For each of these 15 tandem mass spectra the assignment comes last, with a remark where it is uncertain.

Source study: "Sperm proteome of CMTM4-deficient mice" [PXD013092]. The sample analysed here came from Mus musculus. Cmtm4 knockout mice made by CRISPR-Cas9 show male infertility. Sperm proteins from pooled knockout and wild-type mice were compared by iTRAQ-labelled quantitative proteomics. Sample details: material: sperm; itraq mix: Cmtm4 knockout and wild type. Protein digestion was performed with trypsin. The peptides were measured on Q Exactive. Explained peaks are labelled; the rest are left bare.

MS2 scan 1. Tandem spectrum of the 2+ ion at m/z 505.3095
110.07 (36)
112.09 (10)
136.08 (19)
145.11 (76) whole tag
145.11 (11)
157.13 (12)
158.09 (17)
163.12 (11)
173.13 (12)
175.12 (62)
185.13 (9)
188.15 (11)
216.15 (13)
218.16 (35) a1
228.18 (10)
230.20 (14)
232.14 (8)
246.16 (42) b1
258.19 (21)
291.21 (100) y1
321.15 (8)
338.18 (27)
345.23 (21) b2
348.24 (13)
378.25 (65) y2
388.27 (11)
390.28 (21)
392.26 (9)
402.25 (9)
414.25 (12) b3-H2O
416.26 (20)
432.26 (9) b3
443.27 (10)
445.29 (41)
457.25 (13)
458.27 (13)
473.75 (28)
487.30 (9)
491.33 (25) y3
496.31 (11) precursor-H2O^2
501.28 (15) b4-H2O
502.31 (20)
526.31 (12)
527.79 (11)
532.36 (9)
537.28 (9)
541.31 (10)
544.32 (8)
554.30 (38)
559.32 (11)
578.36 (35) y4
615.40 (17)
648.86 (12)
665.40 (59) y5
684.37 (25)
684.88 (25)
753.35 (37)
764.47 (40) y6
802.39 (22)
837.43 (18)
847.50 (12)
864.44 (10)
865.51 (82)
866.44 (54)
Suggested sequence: [iTRAQ4plex]-TVSSLSK[iTRAQ4plex] 90%
PTMs: an iTRAQ 4-plex tag on the N-terminus and an iTRAQ 4-plex tag on K7
Elemental formula: C38[13C]6H80N10[15N]2O14
Monoisotopic mass: 1008.6059 Da
Precursor mass error: -1.4 ppm
Protein match: Transmembrane protein 190 (Tmem190, Q9D2E9)
Order taken from the database: none

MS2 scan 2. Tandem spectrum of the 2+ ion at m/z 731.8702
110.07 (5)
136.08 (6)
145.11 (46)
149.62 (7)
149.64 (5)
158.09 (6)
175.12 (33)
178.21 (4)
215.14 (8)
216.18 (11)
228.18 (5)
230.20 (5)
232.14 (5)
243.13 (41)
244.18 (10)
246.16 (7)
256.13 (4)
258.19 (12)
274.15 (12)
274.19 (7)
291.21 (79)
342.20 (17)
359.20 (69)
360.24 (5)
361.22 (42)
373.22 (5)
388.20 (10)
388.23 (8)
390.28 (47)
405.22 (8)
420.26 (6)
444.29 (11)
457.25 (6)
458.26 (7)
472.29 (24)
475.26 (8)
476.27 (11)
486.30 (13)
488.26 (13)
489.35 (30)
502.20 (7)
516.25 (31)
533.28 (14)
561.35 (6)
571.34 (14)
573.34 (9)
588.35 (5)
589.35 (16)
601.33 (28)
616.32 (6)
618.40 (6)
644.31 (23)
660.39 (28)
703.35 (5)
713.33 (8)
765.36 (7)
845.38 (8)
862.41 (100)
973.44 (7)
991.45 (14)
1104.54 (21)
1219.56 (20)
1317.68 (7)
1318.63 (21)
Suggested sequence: unidentified

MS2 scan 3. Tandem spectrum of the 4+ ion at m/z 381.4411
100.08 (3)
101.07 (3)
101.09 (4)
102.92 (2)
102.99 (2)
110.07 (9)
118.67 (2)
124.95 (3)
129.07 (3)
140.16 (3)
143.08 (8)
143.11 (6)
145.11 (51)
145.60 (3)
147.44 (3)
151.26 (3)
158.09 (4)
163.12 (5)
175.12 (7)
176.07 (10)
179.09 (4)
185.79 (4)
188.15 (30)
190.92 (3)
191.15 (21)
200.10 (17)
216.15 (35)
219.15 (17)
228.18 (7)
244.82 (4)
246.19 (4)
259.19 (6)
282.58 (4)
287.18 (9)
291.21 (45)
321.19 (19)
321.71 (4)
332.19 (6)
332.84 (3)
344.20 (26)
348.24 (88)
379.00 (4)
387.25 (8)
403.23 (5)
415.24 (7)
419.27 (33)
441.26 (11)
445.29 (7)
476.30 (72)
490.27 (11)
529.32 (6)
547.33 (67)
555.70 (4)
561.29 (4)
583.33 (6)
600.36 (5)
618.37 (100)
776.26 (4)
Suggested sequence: no peptide assigned

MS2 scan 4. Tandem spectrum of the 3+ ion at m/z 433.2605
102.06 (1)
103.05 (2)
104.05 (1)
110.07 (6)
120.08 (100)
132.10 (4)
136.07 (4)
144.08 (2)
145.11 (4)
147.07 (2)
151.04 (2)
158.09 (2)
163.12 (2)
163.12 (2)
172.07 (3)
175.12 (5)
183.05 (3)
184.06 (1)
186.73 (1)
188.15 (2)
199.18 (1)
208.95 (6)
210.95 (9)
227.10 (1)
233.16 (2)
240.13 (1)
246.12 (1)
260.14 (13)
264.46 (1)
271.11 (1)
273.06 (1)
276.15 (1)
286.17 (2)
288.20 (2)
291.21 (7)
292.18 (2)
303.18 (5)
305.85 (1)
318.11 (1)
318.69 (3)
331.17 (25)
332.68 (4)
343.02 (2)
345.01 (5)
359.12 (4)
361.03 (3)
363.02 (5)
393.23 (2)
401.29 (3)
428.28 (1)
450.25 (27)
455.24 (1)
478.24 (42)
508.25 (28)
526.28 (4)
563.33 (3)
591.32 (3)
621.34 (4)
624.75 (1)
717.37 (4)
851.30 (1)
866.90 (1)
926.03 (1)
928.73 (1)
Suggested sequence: unidentified

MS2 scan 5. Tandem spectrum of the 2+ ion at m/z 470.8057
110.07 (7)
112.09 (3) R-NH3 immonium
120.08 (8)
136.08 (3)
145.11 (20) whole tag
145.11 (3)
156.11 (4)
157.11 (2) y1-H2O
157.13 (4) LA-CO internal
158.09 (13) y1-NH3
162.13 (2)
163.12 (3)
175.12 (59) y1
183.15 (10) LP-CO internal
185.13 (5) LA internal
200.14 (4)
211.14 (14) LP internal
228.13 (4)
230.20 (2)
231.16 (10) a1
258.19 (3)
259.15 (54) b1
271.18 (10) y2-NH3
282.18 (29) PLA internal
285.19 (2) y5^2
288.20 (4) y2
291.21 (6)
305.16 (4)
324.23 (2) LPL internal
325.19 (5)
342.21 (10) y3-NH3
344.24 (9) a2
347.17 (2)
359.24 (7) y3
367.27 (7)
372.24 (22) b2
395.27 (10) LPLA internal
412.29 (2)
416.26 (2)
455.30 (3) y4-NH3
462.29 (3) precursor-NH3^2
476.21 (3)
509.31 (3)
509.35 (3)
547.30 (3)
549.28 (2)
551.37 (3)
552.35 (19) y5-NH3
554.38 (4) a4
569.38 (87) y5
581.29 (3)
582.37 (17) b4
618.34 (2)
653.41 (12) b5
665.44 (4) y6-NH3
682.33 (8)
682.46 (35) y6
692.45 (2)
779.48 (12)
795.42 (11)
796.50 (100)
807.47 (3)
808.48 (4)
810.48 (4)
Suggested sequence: [iTRAQ4plex]-NLPLALR 60%

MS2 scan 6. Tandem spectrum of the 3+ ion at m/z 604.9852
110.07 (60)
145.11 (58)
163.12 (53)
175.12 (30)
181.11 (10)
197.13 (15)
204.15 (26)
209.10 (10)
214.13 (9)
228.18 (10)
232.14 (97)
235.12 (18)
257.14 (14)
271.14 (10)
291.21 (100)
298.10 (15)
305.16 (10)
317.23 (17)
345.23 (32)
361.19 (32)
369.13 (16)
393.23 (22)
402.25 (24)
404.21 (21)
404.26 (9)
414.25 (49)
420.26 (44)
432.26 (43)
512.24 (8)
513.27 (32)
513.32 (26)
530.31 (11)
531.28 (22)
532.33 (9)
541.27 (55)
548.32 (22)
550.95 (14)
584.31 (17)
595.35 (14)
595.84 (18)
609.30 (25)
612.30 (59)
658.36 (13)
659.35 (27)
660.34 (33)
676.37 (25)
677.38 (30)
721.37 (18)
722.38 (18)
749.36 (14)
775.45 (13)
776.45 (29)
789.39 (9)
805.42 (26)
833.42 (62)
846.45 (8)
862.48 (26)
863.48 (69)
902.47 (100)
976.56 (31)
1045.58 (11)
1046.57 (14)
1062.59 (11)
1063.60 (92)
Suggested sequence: not identified

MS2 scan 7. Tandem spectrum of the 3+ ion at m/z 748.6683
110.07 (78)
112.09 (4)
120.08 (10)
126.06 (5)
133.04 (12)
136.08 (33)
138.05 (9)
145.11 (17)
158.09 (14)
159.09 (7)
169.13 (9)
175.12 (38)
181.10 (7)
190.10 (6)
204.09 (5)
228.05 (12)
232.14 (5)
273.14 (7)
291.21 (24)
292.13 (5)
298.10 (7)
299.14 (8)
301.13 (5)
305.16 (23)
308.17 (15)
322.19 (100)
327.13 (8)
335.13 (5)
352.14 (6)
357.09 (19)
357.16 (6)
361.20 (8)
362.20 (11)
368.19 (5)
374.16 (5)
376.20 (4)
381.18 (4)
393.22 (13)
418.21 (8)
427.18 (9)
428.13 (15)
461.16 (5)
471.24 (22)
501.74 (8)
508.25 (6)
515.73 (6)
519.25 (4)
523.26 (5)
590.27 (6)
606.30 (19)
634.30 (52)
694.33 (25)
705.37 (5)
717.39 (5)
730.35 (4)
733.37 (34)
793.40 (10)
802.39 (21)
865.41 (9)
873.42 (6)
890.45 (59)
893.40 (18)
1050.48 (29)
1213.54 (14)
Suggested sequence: no peptide assigned

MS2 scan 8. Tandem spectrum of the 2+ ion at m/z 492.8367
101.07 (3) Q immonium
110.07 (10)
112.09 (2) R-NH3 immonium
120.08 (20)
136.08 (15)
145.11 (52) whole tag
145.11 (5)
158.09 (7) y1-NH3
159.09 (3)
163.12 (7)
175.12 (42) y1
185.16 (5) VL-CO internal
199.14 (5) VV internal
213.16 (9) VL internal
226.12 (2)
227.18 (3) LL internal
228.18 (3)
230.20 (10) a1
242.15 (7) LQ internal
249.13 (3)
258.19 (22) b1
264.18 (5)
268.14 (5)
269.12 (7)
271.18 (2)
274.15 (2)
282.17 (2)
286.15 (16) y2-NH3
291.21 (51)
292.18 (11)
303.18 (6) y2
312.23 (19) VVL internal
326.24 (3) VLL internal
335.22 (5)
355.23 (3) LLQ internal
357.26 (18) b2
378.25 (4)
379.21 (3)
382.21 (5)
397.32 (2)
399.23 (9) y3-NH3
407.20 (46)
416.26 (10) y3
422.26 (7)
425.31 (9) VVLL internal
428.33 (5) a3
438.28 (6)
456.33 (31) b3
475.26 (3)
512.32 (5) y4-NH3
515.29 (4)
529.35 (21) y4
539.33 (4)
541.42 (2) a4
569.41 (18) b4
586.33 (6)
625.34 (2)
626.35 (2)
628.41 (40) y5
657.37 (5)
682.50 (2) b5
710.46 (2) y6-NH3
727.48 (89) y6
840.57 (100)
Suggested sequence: [iTRAQ4plex]-IVVLLQR 90%
PTMs: an iTRAQ 4-plex tag on the N-terminus
Elemental formula: C43[13C]3H85N12[15N]O10
Monoisotopic mass: 983.6613 Da
Precursor mass error: -2.5 ppm
Order taken from the database: none

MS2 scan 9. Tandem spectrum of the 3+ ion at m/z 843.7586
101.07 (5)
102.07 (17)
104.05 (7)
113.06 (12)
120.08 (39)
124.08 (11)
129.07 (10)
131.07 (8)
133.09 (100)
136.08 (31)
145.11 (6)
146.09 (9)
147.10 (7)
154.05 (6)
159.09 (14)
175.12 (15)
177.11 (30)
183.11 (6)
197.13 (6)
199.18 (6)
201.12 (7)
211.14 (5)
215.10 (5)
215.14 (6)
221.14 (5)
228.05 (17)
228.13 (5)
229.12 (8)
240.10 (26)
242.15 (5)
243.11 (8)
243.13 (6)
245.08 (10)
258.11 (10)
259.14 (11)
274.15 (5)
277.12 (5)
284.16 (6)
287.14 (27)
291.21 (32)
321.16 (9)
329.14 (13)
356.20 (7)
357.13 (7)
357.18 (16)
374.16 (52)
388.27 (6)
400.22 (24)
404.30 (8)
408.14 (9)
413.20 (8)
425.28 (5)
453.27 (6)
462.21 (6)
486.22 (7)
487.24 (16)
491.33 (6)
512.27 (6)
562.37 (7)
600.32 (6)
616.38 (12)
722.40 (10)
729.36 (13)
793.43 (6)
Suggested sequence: unassigned

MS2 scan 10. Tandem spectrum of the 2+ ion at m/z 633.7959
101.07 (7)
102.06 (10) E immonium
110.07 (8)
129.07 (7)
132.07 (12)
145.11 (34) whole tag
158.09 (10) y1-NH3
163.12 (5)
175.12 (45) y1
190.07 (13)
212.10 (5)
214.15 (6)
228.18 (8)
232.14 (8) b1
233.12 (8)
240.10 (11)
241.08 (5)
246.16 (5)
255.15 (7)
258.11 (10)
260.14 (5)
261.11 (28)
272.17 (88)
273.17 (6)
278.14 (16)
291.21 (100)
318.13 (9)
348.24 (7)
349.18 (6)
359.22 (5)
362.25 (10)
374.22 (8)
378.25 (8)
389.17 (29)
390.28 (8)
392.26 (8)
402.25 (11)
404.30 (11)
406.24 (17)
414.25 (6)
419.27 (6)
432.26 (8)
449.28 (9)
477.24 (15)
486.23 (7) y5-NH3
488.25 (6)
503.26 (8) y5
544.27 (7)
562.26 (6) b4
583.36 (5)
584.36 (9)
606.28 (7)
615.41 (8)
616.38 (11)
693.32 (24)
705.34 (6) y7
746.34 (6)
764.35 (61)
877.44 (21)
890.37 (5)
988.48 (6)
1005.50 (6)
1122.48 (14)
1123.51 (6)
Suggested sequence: [iTRAQ4plex]-SNSEAMPSGSR 70%

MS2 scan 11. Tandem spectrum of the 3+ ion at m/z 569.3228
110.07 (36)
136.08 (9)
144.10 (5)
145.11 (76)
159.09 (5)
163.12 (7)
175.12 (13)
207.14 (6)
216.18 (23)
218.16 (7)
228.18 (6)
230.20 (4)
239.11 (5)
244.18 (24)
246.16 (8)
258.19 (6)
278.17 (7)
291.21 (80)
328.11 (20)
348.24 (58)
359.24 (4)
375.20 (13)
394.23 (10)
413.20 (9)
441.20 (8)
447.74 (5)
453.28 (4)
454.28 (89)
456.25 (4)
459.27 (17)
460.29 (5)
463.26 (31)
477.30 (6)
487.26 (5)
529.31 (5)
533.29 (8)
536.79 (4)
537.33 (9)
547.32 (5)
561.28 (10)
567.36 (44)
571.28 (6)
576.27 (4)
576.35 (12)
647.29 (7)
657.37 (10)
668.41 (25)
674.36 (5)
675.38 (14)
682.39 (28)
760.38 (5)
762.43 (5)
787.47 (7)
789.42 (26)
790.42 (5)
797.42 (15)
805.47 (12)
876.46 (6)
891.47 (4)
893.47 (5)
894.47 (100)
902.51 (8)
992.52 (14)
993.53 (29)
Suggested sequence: no peptide assigned

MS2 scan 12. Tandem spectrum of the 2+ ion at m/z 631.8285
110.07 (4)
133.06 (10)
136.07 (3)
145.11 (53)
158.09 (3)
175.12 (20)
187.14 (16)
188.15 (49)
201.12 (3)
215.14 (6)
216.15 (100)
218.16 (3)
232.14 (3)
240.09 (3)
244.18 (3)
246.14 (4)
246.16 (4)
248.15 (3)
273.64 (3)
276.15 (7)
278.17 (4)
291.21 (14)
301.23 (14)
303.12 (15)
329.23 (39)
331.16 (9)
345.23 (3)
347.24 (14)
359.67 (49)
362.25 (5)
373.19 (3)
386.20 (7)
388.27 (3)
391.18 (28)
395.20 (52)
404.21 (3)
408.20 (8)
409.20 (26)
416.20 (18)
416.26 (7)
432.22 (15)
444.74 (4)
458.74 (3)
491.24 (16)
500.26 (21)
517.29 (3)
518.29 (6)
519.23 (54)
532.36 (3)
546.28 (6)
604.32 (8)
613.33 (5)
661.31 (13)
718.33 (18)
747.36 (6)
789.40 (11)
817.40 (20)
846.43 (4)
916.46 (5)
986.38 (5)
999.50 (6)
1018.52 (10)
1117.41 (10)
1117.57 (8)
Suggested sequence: no confident match

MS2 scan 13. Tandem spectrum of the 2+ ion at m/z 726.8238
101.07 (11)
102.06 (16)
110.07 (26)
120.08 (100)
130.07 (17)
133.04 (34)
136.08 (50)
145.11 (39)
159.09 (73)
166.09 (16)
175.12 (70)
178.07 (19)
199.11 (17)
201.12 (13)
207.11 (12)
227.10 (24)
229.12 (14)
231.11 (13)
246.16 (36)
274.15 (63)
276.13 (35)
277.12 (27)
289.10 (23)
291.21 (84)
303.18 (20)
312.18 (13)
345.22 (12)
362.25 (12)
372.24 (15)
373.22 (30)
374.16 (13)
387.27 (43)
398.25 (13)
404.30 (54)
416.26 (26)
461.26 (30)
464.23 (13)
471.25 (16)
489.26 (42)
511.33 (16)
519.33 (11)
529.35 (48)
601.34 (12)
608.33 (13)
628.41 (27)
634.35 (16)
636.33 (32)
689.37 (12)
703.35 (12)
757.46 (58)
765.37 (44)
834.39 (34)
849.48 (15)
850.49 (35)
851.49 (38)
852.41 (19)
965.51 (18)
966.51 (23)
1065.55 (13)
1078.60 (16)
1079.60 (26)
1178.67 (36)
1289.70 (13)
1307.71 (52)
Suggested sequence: unidentified

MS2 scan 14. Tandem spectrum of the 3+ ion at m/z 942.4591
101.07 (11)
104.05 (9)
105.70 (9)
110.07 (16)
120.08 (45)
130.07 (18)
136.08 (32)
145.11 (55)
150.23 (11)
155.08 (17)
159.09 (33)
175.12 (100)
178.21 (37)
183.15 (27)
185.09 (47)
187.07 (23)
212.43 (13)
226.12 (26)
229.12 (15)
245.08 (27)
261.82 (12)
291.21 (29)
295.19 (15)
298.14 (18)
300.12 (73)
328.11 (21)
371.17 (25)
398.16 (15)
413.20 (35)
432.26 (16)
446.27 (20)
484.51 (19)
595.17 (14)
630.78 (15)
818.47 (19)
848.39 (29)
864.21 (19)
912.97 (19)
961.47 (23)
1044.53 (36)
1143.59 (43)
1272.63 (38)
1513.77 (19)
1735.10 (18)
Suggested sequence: not identified

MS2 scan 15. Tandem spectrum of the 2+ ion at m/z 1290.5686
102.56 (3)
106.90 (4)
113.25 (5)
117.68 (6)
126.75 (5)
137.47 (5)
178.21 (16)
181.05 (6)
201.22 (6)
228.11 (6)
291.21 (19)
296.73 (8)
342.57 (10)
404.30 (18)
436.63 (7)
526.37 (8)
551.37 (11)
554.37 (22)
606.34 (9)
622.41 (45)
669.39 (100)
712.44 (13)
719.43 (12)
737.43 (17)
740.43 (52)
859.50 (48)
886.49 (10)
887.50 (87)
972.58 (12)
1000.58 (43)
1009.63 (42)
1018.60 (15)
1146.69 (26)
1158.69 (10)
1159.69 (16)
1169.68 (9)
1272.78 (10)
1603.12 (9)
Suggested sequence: no confident match